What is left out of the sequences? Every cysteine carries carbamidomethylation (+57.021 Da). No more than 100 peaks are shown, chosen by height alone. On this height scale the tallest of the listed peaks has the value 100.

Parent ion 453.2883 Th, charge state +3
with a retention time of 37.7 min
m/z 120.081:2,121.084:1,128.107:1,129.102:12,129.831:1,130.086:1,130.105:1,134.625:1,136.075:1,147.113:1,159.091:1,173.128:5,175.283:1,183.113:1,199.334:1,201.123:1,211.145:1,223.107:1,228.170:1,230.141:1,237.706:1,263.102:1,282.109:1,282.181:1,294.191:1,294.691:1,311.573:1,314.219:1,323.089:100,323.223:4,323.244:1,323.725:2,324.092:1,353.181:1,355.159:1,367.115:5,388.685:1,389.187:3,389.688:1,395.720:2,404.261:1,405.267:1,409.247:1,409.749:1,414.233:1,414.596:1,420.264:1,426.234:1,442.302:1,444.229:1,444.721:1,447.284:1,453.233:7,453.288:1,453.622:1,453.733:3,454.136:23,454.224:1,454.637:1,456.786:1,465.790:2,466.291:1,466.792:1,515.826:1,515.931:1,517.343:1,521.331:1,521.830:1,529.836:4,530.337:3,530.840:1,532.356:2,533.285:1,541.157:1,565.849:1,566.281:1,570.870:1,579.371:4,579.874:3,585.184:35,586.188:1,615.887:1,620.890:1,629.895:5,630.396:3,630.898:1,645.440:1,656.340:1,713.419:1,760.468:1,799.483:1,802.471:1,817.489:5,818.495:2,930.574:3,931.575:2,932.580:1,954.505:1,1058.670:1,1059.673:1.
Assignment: VTVKIGDLKRTK (prob. 0.99)
Calculated monoisotopic mass: 1356.8453 Da
Share of listed intensity explained: 28%
Matched peaks: y1-H2O at 129.102, y1-NH3 at 130.086, y1-H2O isotope at 130.105, y1 at 147.113, a2 at 173.128, b2-H2O at 183.113, b2 at 201.123, b3-H2O at 282.181, y5-H2O 2+ at 314.219, y5 2+ at 323.223, y5 2+ isotope at 323.725, y3 at 404.261, y3 isotope at 405.267, y7 2+ at 409.247, y7 2+ isotope at 409.749, y11 3+ at 420.264, precursor-H2O 3+ at 447.284, precursor 3+ at 453.288, precursor 3+ isotope at 453.622, y8-H2O 2+ at 456.786, y8 2+ at 465.790, y8 2+ isotope at 466.291, y8 2+ 2nd isotope at 466.792, y9 2+ at 529.836, y9 2+ isotope at 530.337, y9 2+ 2nd isotope at 530.840, y4 at 532.356, y10 2+ at 579.371, y10 2+ isotope at 579.874, y11-H2O 2+ at 620.890, y11 2+ at 629.895, y11 2+ isotope at 630.396, y11 2+ 2nd isotope at 630.898, y5 at 645.440, b7 at 713.419, y6 at 760.468, y7-H2O at 799.483, y7 at 817.489, y7 isotope at 818.495, y8 at 930.574, y8 isotope at 931.575, y8 2nd isotope at 932.580, y9 at 1058.670, y9 isotope at 1059.673

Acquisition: The peptides result from digestion with trypsin. Instrument: Orbitrap Exploris 480; fragmentation: HCD.